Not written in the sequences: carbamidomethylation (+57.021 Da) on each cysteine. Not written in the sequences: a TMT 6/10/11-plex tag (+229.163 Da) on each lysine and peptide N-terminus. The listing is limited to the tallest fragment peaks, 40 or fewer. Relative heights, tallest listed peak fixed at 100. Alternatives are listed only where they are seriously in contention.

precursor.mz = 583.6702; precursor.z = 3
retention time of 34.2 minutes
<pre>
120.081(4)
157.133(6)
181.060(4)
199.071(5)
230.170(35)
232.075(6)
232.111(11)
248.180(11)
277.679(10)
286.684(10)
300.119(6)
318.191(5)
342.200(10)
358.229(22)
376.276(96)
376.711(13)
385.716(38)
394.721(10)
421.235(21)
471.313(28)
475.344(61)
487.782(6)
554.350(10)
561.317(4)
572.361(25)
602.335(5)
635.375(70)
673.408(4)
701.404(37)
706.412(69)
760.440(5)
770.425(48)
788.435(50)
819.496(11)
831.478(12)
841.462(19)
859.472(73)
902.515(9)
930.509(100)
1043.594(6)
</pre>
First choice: QLTESAAIACVK (99%)
Formula: C70[13C]8H135N17[15N]2O23S; Monoisotopic mass: 1747.9908 Da; Explained intensity: 82%; Protein: Neurofibromin (Nf1, P97526); Protein positions: 315-326; Organism: Rattus norvegicus; Precursor neutral mass: 1747.989 Da; Order taken from the database: none
Peak annotations: tag ion 230.170; int(AC) 232.075; y3++ 318.191; b1 358.229; y1 376.276; b2 471.313; y2 475.344; b3-H2O 554.350; b3 572.361; y3 635.375; a4 673.408; b4 701.404; y4 706.412; a5 760.440; b5-H2O 770.425; b5 788.435; y5 819.496; a6 831.478; b6-H2O 841.462; b6 859.472; a7 902.515; b7 930.509; b8 1043.594

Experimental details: The sample was prepared from Rattus norvegicus. Conditions of this sample: material: whole brain. Digestion of the proteins employed trypsin. The instrument in this experiment was Orbitrap Fusion; ions were fragmented by HCD.